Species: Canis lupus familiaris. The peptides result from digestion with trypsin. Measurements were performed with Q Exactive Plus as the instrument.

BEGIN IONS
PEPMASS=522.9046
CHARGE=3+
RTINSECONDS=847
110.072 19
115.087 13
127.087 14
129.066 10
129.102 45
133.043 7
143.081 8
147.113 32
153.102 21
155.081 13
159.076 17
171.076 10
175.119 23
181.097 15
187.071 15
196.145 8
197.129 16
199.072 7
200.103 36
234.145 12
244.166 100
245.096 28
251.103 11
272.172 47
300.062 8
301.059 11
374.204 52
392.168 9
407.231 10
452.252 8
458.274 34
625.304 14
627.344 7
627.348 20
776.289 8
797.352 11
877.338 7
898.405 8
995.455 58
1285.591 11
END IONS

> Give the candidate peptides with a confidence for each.
AQQPM[Oxidation]PTGDSHEPR
Chance of being right: 99%
Close rivals: n/a

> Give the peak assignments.
995.46  y9
272.17  y2
200.10  b2
175.12  y1
110.07  immonium H
625.30  y5
797.35  y7
898.41  y8

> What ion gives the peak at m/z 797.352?
m/z 797.352 represents y7, namely the last 7 residues (GDSHEPR), charge 1+.